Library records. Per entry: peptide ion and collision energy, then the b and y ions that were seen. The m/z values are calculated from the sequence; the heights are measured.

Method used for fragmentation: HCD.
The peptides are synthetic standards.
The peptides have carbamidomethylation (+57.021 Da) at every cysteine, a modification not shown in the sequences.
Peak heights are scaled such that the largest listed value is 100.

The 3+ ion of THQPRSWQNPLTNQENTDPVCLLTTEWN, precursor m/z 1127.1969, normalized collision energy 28
133.061  32 <y1>
239.114  41 <b2>
319.140  100 <y2>
367.172  36 <b3>
549.230  8 <y4>
568.273  27 <b9 2+>
616.800  7 <b10 2+>
650.278  13 <y5>
673.342  24 <b11 2+>
723.865  15 <b12 2+>
844.916  11 <b14 2+>
909.438  17 <b15 2+>
966.459  17 <b16 2+>
1016.983  16 <b17 2+>
1021.496  22 <b8>
1074.496  60 <b18 2+>
1135.539  32 <b9>
1135.545  32 <y9>
1172.557  34 <b20 2+>
1232.592  7 <b10>
1309.114  16 <b22 2+>
1365.656  15 <b23 2+>
1531.225  12 <b26 2+>

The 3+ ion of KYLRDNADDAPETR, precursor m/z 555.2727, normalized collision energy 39
175.119  29 <y1>
251.635  36 <y4 2+>
276.167  100 <y2>
287.153  1 <y5 2+>
292.166  2 <b2>
338.692  2 <b5 2+>
395.714  3 <b6 2+>
405.209  19 <y3>
431.233  2 <b7 2+>
488.746  6 <b8 2+>
502.262  89 <y4>
546.259  11 <b9 2+>
561.351  2 <b4>
573.299  87 <y5>
581.778  2 <b10 2+>
630.284  6 <y11 2+>
676.378  3 <b5>
686.826  34 <y12 2+>
688.326  31 <y6>
768.358  67 <y13 2+>
790.421  4 <b6>
803.353  12 <y7>
861.458  2 <b7>
874.390  5 <y8>
976.485  4 <b8>
988.433  5 <y9>
1091.512  10 <b9>
1103.460  5 <y10>
1162.549  2 <b10>

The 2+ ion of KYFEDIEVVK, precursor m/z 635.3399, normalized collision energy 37
147.113  100 <y1>
246.181  73 <y2>
292.166  23 <b2>
342.155  1 <b5 2+>
345.250  43 <y3>
439.234  11 <b3>
463.219  1 <b7 2+>
474.292  33 <y4>
489.761  1 <y8 2+>
568.277  13 <b4>
587.376  26 <y5>
683.304  25 <b5>
702.403  16 <y6>
796.388  20 <b6>
831.446  17 <y7>
925.430  33 <b7>
978.514  39 <y8>
1024.499  13 <b8>
1123.567  2 <b9>
1141.578  19 <y9>

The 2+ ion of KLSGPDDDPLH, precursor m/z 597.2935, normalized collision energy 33
156.077  100 <y1>
242.186  7 <b2>
269.161  7 <y2>
329.218  3 <b3>
366.214  37 <y3>
386.240  2 <b4>
404.677  3 <y7 2+>
414.690  1 <b8 2+>
433.188  1 <y8 2+>
463.217  1 <b9 2+>
476.704  1 <y9 2+>
481.241  6 <y4>
596.267  4 <y5>
598.320  2 <b6>
711.294  2 <y6>
713.346  3 <b7>
808.347  5 <y7>
828.373  15 <b8>
865.369  6 <y8>
925.426  1 <b9>
952.401  17 <y9>
1038.510  6 <b10>
1065.485  5 <y10>

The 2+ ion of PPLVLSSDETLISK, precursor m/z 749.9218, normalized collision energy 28
147.113  33 <y1>
195.113  8 <b2>
234.145  100 <y2>
308.197  22 <b3>
347.229  34 <y3>
407.265  45 <b4>
460.313  8 <y4>
520.349  31 <b5>
561.361  10 <y5>
607.381  8 <b6>
690.403  12 <y6>
701.395  48 <y13 2+>
809.440  15 <b8>
892.462  18 <y8>
938.483  17 <b9>
979.494  35 <y9>
1039.531  25 <b10>
1092.578  37 <y10>
1152.615  32 <b11>
1191.647  18 <y11>
1265.699  24 <b12>
1304.731  12 <y12>
1401.784  10 <y13>

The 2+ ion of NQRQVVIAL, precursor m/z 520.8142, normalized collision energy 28
132.102  20 <y1>
203.139  49 <y2>
243.109  1 <b2>
264.138  2 <b4 2+>
313.672  18 <b5 2+>
316.223  8 <y3>
363.206  36 <b6 2+>
399.210  2 <b3>
415.292  1 <y4>
419.748  16 <b7 2+>
455.267  8 <b8 2+>
527.268  4 <b4>
626.337  28 <b5>
725.405  100 <b6>
798.520  3 <y7>
838.489  71 <b7>
909.526  23 <b8>

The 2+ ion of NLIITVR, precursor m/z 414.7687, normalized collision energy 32
175.119  15 <y1>
228.134  25 <b2>
244.663  1 <y4 2+>
274.187  4 <y2>
341.218  10 <b3>
375.235  23 <y3>
488.319  80 <y4>
601.403  100 <y5>
714.487  3 <y6>

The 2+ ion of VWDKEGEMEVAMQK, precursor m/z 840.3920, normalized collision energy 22
147.113  21 <y1>
401.182  29 <b3>
477.249  34 <y4>
529.277  32 <b4>
640.305  61 <y11 2+>
658.320  43 <b5>
697.818  85 <y12 2+>
715.341  20 <b6>
767.339  21 <b13 2+>
790.858  34 <y13 2+>
836.400  21 <y7>
844.384  36 <b7>
1022.465  100 <y9>
1104.467  21 <b9>
1151.507  71 <y10>
1279.602  33 <y11>
1394.629  45 <y12>
1405.613  25 <b12>

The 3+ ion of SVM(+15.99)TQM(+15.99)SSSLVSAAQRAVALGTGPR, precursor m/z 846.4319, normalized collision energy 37
175.119  17 <y1>
187.108  24 <b2>
244.135  3 <y5 2+>
272.172  4 <y2>
334.143  17 <b3>
435.191  4 <b4>
487.262  5 <y5>
563.328  4 <y11 2+>
598.847  7 <y12 2+>
634.365  12 <y13 2+>
671.383  7 <y7>
677.881  31 <y14 2+>
727.415  28 <y15 2+>
770.452  4 <y8>
783.957  18 <y16 2+>
827.473  34 <y17 2+>
841.489  11 <y9>
870.989  46 <y18 2+>
914.505  100 <y19 2+>
988.023  22 <y20 2+>
1052.052  6 <y21 2+>
1102.576  8 <y22 2+>

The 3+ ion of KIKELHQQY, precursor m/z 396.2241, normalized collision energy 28
182.081  100 <y1>
242.186  11 <b2>
439.266  45 <b7 2+>
473.243  16 <y7 2+>
503.296  90 <b8 2+>
529.785  15 <y8 2+>
877.525  7 <b7>

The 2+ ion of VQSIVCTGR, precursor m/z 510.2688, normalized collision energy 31
175.119  2 <y1>
228.134  23 <b2>
232.140  2 <y2>
296.647  2 <y5 2+>
315.166  6 <b3>
333.188  3 <y3>
428.250  1 <b4>
460.735  1 <y8 2+>
493.219  14 <y4>
592.287  25 <y5>
705.371  14 <y6>
792.403  100 <y7>
920.462  3 <y8>

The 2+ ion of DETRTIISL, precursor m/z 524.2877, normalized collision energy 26
132.102  19 <y1>
219.134  75 <y2>
245.077  4 <b2>
302.140  1 <b5 2+>
332.218  5 <y3>
346.124  1 <b3>
358.682  5 <b6 2+>
415.224  3 <b7 2+>
445.302  1 <y4>
458.740  8 <b8 2+>
502.226  2 <b4>
603.273  6 <b5>
702.451  2 <y6>
716.357  39 <b6>
803.499  8 <y7>
829.441  100 <b7>
916.473  28 <b8>